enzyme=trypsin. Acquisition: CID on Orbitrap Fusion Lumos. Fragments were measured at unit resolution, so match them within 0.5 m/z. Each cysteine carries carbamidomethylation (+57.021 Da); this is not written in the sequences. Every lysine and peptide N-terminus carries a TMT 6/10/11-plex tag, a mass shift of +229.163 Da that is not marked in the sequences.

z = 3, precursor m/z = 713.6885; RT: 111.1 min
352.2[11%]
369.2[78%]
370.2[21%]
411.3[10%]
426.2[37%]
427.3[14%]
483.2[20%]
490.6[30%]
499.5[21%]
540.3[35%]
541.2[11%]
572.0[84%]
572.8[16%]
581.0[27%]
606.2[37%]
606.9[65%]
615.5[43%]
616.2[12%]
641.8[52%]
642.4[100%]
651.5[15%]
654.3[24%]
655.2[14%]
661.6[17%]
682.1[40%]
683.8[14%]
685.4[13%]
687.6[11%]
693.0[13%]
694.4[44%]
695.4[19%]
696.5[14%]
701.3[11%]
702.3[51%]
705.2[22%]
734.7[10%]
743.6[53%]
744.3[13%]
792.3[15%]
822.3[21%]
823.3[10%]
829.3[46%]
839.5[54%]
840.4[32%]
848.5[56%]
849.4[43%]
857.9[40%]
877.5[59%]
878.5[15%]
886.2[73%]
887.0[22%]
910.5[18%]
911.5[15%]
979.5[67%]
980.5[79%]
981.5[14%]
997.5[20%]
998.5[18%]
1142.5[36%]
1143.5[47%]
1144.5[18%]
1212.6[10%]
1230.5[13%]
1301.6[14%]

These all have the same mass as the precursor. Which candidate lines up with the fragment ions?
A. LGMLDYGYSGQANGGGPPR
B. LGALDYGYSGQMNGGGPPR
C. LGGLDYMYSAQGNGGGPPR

The answer is LGGLDYMYSAQGNGGGPPR, option C.

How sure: 0.99
Annotated peaks:
  369.2 y3
  426.2 y4
  483.2 y5
  540.3 y6
  654.3 y7
  839.5 y9
  910.5 y10
  997.5 y11
  499.5 y11^2
  581.0 y12^2
  685.4 b5
  979.5 b7
  1142.5 b8
  615.5 b9^2
  743.6 b12^2
  829.3 b14^2
  857.9 b15^2
  886.2 b16^2
  352.2 y3-NH3
  641.8 b10-H2O^2
  848.5 b6 or b15-H2O^2
  370.2 y3 13C
  427.3 y4 13C
  541.2 y6 13C
  840.4 y9 13C